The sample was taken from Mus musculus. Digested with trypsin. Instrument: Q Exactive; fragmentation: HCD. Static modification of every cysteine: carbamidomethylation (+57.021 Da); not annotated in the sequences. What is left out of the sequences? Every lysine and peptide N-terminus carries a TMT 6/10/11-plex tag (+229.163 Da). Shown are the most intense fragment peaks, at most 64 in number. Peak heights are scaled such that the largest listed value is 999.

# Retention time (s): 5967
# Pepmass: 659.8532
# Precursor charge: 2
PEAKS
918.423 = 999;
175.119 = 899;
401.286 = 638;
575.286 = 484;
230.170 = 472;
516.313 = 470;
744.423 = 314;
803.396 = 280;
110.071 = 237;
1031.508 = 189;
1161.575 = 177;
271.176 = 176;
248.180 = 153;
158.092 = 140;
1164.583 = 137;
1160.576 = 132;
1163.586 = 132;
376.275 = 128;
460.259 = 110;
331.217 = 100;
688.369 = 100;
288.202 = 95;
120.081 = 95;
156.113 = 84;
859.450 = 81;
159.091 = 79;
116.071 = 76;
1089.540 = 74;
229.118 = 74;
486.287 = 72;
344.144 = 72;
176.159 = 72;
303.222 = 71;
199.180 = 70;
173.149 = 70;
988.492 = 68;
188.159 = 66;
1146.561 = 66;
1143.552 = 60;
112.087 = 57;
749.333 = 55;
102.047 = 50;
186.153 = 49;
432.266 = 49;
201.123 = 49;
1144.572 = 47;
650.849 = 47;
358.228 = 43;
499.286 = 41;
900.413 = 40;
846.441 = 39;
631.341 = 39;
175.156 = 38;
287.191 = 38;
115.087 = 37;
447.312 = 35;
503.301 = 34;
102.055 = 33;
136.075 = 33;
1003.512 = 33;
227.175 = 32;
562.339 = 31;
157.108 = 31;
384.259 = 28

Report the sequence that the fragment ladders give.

The precursor at m/z 659.8532 with charge 2+ has a neutral mass of 1317.692 Da.

y series, reading in from the C-terminus, initial value water plus a proton (19.018):
y1 175.119: +156.101 = R
y2 288.202: +113.083 = L/I
y3 401.286: +113.084 = L/I
y4 516.313: +115.027 = D
y5 631.341: +115.028 = D
y6 744.423: +113.082 = L/I
y7 859.450: +115.027 = D
y8 988.492: +129.042 = E
Spacing between the final y ion and MH+: 330.21 = T with the terminal +229.16

b series read N-terminus first; origin at a proton (1.007):
b1 331.217: +330.210 = T with the terminal +229.16
b2 460.259: +129.042 = E
b3 575.286: +115.027 = D
b4 688.369: +113.083 = L/I
b5 803.396: +115.027 = D
b6 918.423: +115.027 = D
b7 1031.508: +113.085 = L/I
Interval from the last b ion to the full peptide (MH+ less H2O): 269.18 = possibly L/I + R

The peptide assignment is TEDLDDIIR, for which the calculated mass is 1317.698 Da. The mass differences alone cannot distinguish L from I.

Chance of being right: 99%
Fragment matches: 102.055 (imm. E), 112.087 (imm. R-NH3), 157.108 (y1-H2O), 158.092 (y1-NH3), 175.119 (y1), 199.180 (int II-CO), 201.123 (int DL-CO), 227.175 (int II), 229.118 (int DL), 230.170 (cleaved tag), 271.176 (y2-NH3), 288.202 (y2), 303.222 (a1), 331.217 (b1), 344.144 (int DLD), 384.259 (y3-NH3), 401.286 (y3), 432.266 (a2), 460.259 (b2), 499.286 (y4-NH3), 516.313 (y4), 575.286 (b3), 631.341 (y5), 650.849 (precursor-H2O²⁺), 688.369 (b4), 744.423 (y6), 803.396 (b5), 859.450 (y7), 900.413 (b6-H2O), 918.423 (b6), 988.492 (y8), 1003.512 (a7), 1031.508 (b7)